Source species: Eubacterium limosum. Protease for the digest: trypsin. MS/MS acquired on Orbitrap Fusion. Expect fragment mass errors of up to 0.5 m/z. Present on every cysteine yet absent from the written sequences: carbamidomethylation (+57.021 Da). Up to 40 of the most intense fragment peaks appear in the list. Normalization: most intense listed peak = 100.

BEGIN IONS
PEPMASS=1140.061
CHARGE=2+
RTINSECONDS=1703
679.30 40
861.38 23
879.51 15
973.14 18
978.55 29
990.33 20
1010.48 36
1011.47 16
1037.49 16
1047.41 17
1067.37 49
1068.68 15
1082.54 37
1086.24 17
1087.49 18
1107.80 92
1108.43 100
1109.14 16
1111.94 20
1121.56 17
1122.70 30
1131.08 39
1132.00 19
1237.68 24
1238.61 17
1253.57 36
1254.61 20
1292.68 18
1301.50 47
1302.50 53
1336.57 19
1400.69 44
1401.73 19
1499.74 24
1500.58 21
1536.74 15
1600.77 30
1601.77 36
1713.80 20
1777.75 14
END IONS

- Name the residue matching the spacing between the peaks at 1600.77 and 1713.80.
  With a residue mass of 113.08, leucine or isoleucine (L/I) matches the gap of 113.03.

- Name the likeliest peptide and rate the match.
  1. DANGAHITVVSM[Oxidation]GPPQADDVLR (prob. 99%)

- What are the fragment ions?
  1010.48 y9; 1067.37 y10; 1301.50 y12; 1400.69 y13; 1499.74 y14; 1600.77 y15; 1713.80 y16; 1082.54 y21^2; 679.30 b7; 879.51 b9; 978.55 b10; 1777.75 b18; 861.38 b9-18; 1037.49 a11; 1047.41 b11-18 or y20^2; 1131.08 parent-18^2; 1011.47 y9 iso1; 1401.73 y13 iso1; 1500.58 y14 iso1; 1601.77 y15 iso1